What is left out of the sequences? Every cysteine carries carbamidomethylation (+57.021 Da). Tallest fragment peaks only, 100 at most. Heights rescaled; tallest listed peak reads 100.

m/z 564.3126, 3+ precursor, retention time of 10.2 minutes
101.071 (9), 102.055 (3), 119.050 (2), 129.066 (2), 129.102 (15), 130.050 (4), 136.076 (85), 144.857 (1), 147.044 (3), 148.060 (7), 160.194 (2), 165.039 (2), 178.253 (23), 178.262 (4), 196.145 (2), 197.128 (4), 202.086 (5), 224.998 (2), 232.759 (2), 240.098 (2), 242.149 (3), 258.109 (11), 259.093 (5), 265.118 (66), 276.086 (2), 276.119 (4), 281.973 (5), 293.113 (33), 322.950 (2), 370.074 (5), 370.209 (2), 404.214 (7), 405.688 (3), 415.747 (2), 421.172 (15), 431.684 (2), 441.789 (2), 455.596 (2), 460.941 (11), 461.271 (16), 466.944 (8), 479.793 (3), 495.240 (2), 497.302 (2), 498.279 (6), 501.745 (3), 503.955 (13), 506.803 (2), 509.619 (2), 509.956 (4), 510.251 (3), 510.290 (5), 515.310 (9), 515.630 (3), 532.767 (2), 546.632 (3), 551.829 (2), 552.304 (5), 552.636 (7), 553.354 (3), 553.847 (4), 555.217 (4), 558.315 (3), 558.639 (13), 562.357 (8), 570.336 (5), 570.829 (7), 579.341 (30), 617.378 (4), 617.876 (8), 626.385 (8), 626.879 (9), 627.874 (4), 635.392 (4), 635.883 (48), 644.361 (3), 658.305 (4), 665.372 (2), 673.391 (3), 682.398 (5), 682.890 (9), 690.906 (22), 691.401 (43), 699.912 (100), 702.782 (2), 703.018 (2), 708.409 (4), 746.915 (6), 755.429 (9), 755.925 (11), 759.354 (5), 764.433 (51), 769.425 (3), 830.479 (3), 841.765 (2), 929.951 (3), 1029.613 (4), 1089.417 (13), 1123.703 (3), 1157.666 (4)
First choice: YEQIQAKRAAKKQE
ID confidence: 0.99
PTMs: none | Theoretical neutral mass: 1689.9162 Da | Error: -0.1 ppm | Matched intensity: 70% | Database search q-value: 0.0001 | Source protein: Thyroid transcription factor 1-associated protein 26 (CCDC59, Q9P031) | Protein positions: 176-189 | Protein's organism: Homo sapiens | Measured neutral mass: 1689.916 Da
Ions assigned:
- imm Q, 101.071
- imm E, 102.055
- y1-18, 130.050
- imm Y, 136.076
- y1, 148.060
- int. QI, 242.149
- y2-18, 258.109
- y2-17, 259.093
- a2, 265.118
- y2, 276.119
- b2, 293.113
- int. QIQ, 370.209
- y3, 404.214
- y7^2, 415.747
- b3, 421.172
- y12^3, 466.944
- y8^2, 479.793
- y9-17^2, 506.803
- y13^3, 509.956
- y13^3+i, 510.290
- y9^2, 515.310
- precursor-17^3, 558.639
- y10-18^2, 570.336
- y10-17^2, 570.829
- y10^2, 579.341
- y11-18^2, 626.879
- y11^2, 635.883
- b11^2, 644.361
- y12-18^2, 690.906
- y12-17^2, 691.401
- y12^2, 699.912
- b12^2, 708.409
- y13-18^2, 755.429
- y13-17^2, 755.925
- y13^2, 764.433
- y7, 830.479
- y9, 1029.613
- y10, 1157.666

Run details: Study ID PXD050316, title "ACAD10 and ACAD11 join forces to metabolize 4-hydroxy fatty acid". The sample under study is from Homo sapiens. Experimental condition: material: cell lysate affinity pull-down; extract: anti-HA pull-down. The protease used was Glu-C. The measurements used Orbitrap Fusion Lumos as the mass spectrometer and HCD for fragmentation.